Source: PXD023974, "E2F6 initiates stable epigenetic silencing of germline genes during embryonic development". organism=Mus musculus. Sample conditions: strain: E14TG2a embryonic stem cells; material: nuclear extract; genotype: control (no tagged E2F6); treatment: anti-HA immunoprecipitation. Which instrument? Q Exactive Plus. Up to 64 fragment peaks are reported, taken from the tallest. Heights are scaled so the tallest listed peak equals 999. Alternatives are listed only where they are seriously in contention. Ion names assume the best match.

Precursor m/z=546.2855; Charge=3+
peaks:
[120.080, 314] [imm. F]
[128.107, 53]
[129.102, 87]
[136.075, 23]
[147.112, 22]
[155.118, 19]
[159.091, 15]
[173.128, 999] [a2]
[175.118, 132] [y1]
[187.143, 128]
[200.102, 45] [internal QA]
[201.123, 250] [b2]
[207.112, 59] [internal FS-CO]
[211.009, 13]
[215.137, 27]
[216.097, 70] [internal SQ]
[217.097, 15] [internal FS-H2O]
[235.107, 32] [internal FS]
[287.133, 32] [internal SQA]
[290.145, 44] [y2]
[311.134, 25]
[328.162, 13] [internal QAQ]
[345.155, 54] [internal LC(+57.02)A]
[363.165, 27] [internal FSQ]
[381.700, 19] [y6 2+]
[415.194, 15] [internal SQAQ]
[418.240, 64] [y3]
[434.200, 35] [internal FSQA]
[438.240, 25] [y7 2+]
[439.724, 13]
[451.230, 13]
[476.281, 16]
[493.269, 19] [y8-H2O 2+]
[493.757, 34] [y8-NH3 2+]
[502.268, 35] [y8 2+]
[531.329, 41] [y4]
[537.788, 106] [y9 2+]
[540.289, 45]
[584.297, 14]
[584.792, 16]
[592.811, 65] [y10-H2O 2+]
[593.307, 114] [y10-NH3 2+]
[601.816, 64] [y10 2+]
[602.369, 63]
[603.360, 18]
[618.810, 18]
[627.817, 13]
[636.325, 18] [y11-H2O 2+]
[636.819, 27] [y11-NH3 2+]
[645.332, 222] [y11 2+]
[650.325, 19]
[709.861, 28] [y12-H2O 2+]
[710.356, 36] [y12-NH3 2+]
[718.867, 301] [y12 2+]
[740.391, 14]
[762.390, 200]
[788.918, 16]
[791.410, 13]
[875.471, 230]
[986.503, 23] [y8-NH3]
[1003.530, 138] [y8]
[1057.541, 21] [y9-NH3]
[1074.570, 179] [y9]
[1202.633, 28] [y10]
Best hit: TVFSQAQLC(+57.02)ALKDR
Estimated probability: 0.99
Next best: -
Mods: carbamidomethylation on C9; Molecular formula: C70H117N21O22S; Calculated mass: 1635.8403 Da; Matched intensity: 77%; From protein: Homeobox protein NANOG (Nanog, Q80Z64); Measured neutral mass: 1635.835 Da; Residues whose order the peaks leave open: T1-V2, C9-A10